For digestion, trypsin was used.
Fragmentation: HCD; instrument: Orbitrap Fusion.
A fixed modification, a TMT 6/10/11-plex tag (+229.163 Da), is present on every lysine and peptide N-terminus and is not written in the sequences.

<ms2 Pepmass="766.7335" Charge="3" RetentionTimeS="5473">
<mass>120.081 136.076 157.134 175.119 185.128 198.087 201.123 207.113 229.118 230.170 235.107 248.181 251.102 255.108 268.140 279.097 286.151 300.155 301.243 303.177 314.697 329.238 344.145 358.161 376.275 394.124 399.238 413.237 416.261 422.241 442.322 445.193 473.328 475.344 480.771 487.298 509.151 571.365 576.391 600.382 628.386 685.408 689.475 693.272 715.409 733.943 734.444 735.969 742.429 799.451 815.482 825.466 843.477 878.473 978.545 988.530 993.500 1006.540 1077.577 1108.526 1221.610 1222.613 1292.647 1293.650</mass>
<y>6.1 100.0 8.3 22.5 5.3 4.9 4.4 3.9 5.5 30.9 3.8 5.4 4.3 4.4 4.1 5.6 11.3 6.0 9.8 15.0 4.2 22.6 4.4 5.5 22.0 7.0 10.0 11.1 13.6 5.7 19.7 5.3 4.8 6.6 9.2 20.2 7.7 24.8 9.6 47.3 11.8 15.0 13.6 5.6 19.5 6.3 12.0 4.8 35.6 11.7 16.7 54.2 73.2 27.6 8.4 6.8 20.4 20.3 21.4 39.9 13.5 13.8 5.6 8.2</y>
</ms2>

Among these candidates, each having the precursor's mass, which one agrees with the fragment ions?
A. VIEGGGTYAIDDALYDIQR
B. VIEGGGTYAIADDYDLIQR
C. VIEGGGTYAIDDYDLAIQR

C. The b and y ion matches total 17 for A, 15 for B and 20 for C.

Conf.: 0.99
Identified fragments: 175.119 = y1, 303.177 = y2, 416.261 = y3, 487.298 = y4, 600.382 = y5, 715.409 = y6, 878.473 = y7, 993.500 = y8, 1108.526 = y9, 1221.610 = y10, 1292.647 = y11, 329.238 = b1, 442.322 = b2, 571.365 = b3, 628.386 = b4, 685.408 = b5, 742.429 = b6, 843.477 = b7, 1006.540 = b8, 1077.577 = b9, 286.151 = y2-NH3, 399.238 = y3-NH3, 825.466 = b7-H2O, 988.530 = b8-H2O, 301.243 = a1, 815.482 = a7, 978.545 = a8, 157.134 = int AI-CO, 185.128 = int AI, 201.123 = int ID-CO, 207.113 = int YA-CO, 229.118 = int ID, 235.107 = int YA, 251.102 = int DY-CO, 279.097 = int DY, 300.155 = int IEG, 344.145 = int IDD, 394.124 = int DDY, 413.237 = int DLAI, 509.151 = int DDYD, 136.076 = Y immonium, 230.170 = intact tag, 1222.613 = y10 M+1, 1293.650 = y11 M+1